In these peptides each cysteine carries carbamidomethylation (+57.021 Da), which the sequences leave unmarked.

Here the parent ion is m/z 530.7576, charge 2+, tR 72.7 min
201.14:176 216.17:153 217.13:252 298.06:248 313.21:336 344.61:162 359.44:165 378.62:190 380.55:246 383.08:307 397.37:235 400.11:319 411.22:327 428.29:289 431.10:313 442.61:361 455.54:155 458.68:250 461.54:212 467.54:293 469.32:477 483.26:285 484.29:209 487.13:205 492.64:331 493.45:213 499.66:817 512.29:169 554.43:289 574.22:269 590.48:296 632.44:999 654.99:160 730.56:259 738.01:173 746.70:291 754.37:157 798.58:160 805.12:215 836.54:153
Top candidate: EADLYRFF, fairly confident
Elemental formula: C51H69N11O14; Calculated monoisotopic mass: 1059.5025 Da; Mass error: -1.8 ppm; Matched intensity: 28%; Bond coverage: 4 of 7; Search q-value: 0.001; Measured neutral mass: 1059.501 Da; Order taken from the database: E1-A2, D3-L4
Peaks accounted for: {"y4": 632.44, "y3": 469.32, "y2": 313.21, "b4-H2O": 411.22, "y6²⁺": 431.10, "b5-H2O": 574.22, "b3-H2O": 298.06, "b2": 201.14}

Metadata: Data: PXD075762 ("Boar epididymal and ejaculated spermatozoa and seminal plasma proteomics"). The sample was obtained from Sus scrofa domesticus. SDS protein extraction, SDS-PAGE (4-20%) cut into 20 bands, in-gel digestion, C18 zip-tip cleanup; nanoLC (PepMap C18 50 cm, 90 min gradient) on LTQ Orbitrap Velos, positive DDA top-20 CID. Sample details: strain: Pietrain; material: ejaculated spermatozoa; health: mature fertile; fraction: gel band 3; extract: SDS extraction, SDS-PAGE in-gel tryptic digest. The digesting enzyme was trypsin. Instrument: LTQ Orbitrap Velos; fragmentation: CID. Fragment tolerance: 0.5 m/z.